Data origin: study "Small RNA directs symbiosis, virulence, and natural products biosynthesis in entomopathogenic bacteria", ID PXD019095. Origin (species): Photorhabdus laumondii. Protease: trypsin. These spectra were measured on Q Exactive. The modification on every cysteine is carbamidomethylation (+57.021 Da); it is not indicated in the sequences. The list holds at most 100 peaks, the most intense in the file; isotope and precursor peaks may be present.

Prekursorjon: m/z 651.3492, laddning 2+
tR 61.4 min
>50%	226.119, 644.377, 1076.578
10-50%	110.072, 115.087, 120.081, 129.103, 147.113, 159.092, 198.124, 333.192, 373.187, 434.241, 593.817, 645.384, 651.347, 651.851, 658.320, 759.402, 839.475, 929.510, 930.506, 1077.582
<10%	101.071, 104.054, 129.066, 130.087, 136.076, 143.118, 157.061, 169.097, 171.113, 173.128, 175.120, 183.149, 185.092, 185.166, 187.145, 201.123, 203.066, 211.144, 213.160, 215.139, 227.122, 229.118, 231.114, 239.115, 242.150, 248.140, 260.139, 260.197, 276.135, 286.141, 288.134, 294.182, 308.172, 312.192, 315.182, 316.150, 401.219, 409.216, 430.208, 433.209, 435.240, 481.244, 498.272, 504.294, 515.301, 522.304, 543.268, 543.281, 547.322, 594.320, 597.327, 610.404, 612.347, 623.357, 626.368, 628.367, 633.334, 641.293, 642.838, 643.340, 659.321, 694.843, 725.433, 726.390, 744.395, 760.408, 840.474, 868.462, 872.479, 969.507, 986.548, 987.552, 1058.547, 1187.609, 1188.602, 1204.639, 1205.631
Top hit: PQFGIDPLTWK
Confidence in the match: 0.99
Not ruled out: none found
Modifications: none
Elemental formula: C63H92N14O16
Matched intensity: 77%
Backbone bonds with an ion: 10 of 10
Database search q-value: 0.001
Source protein: DUF945 family protein (GPY51_03915, A0A6L9JGS7)
Neutral mass: 1300.684 Da
Peptide ends: one end was not made by the enzyme
Residues whose order the peaks leave open: none
Ions assigned:
ion	m/z
b2	226.119
y5	644.377
y9	1076.578
a2	198.124
precursor^2+	651.347
y9 iso1	1077.582
y8	929.510
imm F	120.081
y2	333.192
y3	434.241
imm W	159.092
y5 iso1	645.384
y1	147.113
y6	759.402
b6	658.320
b3	373.187
y1-H2O	129.103
y10-H2O^2+	593.817
precursor^2+ iso1	651.851
y8 iso1	930.506
y10-H2O^2+ iso1	594.320
y1-NH3	130.087
precursor-NH3^2+ iso1	643.340
b6-NH3	641.293
precursor-NH3^2+	642.838
b4	430.208
imm Q	101.071
y10-NH3	1187.609
int. ID-CO	201.123
int. PLT	312.192
a8	840.474
int. FGID	433.209
y5-H2O	626.368
b2 iso1	227.122
int. ID	229.118
y6 iso1	760.408
int. GI-CO	143.118
int. QF-CO	248.140
int. PL	211.144
int. LTW	401.219
y10	1204.639
int. LT-CO	187.145
b6 iso1	659.321
int. PL-CO	183.149
int. TW	288.134
y10-NH3 iso1	1188.602
int. PLT-H2O	294.182
b9	969.507
y10 iso1	1205.631
int. GI	171.113
int. LT	215.139
int. TW-CO	260.139
y3 iso1	435.240
b8	868.462
int. GID	286.141
int. QF	276.135
int. PLTW	498.272
y4	547.322
y2-H2O	315.182